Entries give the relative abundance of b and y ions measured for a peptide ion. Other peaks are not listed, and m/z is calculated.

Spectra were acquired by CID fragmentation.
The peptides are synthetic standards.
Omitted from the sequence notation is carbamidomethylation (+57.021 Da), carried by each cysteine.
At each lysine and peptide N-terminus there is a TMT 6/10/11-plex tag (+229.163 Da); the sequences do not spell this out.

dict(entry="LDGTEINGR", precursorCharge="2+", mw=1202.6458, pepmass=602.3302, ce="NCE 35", mz=[458.281, 746.379, 459.267, 861.406, 745.393, 343.254, 230.137, 858.477, 515.303, 972.520, 1029.541, 588.310, 616.350], height=[1.000, 1.000, 0.300, 0.150, 0.110, 0.090, 0.080, 0.040, 0.020, 0.020, 0.020, 0.010, 0.010], ion=["b2", "y7", "y4", "y8", "b5", "b1", "y4++", "b6", "b3", "b7", "b8", "y5", "b4"])

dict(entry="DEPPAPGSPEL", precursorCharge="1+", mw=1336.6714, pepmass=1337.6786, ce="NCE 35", mz=[864.446, 739.382, 980.489, 474.240, 599.304, 1206.584, 893.457, 571.292, 668.345, 670.341, 767.393, 993.489, 836.435, 1077.541], height=[1.000, 0.650, 0.410, 0.230, 0.220, 0.220, 0.090, 0.080, 0.050, 0.050, 0.050, 0.030, 0.020, 0.010], ion=["y9", "b5", "b8", "b2", "y6", "b10", "b7", "b3", "b4", "y7", "y8", "y10", "b6", "b9"])

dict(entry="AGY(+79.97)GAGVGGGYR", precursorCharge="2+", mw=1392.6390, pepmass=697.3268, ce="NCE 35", mz=[665.337, 885.407, 509.247, 1093.446, 786.339, 942.428, 1219.535, 729.317, 452.225, 1056.471, 608.315, 601.258, 999.450, 301.207, 793.395, 395.204, 358.229, 338.182, 736.374, 1036.425, 547.227], height=[1.000, 0.500, 0.400, 0.350, 0.260, 0.260, 0.250, 0.240, 0.200, 0.180, 0.160, 0.150, 0.150, 0.140, 0.140, 0.080, 0.070, 0.060, 0.050, 0.050, 0.010], ion=["y7", "b7", "y5", "y11", "b6", "b8", "b11", "b5", "y4", "b10", "y6", "b3", "b9", "b1", "y9", "y3", "b2", "y2", "y8", "y10", "y11++"])

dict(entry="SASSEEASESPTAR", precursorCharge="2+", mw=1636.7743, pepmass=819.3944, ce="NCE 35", mz=[531.289, 1107.500, 691.346, 1194.532, 891.426, 947.443, 1250.550, 1163.517, 1321.587, 978.458, 388.239, 747.363, 475.271, 317.202, 444.257, 1463.670, 562.303, 1076.485, 660.331, 1392.633, 661.297, 409.704, 820.389], height=[1.000, 0.700, 0.420, 0.350, 0.280, 0.260, 0.210, 0.180, 0.180, 0.170, 0.150, 0.150, 0.140, 0.120, 0.120, 0.110, 0.100, 0.100, 0.060, 0.050, 0.030, 0.020, 0.020], ion=["y5", "b9", "b5", "b10", "b7", "y9", "y12", "y11", "y13", "b8", "b2", "y7", "b3", "b1", "y4", "b13", "b4", "y10", "y6", "b12", "y13++", "y8++", "b6"])

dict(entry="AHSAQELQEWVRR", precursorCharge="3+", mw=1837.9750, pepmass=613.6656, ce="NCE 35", mz=[832.939, 427.222, 596.335, 769.895, 493.780, 853.437, 362.701, 483.764, 308.688, 438.266, 701.365, 547.793, 724.394, 301.207, 525.298, 966.521, 657.849, 430.288, 558.301, 873.469, 263.153, 298.671, 705.354, 745.410, 754.888, 1223.622, 175.119, 437.238, 219.637, 331.220, 373.209, 622.331, 986.553, 1094.579, 616.368, 1508.770], height=[1.000, 0.685, 0.493, 0.479, 0.438, 0.315, 0.274, 0.247, 0.233, 0.219, 0.205, 0.192, 0.192, 0.164, 0.151, 0.110, 0.096, 0.082, 0.082, 0.082, 0.068, 0.068, 0.068, 0.068, 0.068, 0.068, 0.055, 0.055, 0.041, 0.027, 0.027, 0.027, 0.027, 0.027, 0.014, 0.014], ion=["b12++", "b6++", "b4", "y12++", "y7++", "b6", "b5++", "b7++", "y4++", "b2", "y11++", "b8++", "b5", "b1", "b3", "b7", "y10++", "y3", "y8++", "y6", "b3++", "b4++", "b10++", "y5", "b11++", "b9", "y1", "y6++", "b2++", "y2", "y5++", "y9++", "y7", "b8", "y4", "b11"])

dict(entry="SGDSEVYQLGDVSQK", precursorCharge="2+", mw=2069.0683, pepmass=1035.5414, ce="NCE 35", mz=[690.435, 489.251, 862.483, 1380.648, 705.325, 1266.689, 804.394, 1095.516, 1581.832, 975.567, 1208.600, 967.457, 591.366, 805.462, 1103.626, 1365.758, 1479.716, 376.276, 504.334, 1265.621, 576.283, 1566.749, 1694.807, 488.287, 1494.800, 1753.881, 317.202, 374.224, 1696.859], height=[1.000, 0.790, 0.740, 0.740, 0.590, 0.590, 0.560, 0.550, 0.550, 0.470, 0.410, 0.390, 0.380, 0.280, 0.200, 0.190, 0.170, 0.150, 0.120, 0.100, 0.090, 0.070, 0.070, 0.050, 0.040, 0.040, 0.030, 0.030, 0.030], ion=["y4", "b3", "y6", "b11", "b5", "y9", "b6", "b8", "y12", "y7", "b9", "b7", "y3", "y5", "y8", "y10", "b12", "y1", "y2", "b10", "b4", "b13", "b14", "y7++", "y11", "y14", "b1", "b2", "y13"])

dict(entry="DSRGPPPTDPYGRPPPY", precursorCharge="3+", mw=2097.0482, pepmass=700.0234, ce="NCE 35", mz=[576.796, 946.478, 473.743, 877.436, 473.239, 645.352, 813.415, 345.197, 376.187, 678.833, 686.362, 1152.585, 279.134, 519.282, 588.330, 629.341], height=[1.000, 0.440, 0.050, 0.050, 0.040, 0.040, 0.040, 0.030, 0.020, 0.020, 0.020, 0.020, 0.010, 0.010, 0.010, 0.010], ion=["b9++", "y8", "y8++", "y16++", "y4", "b4", "b13++", "b1", "y3", "y12++", "y6", "b9", "y2", "b8++", "b3", "y5"])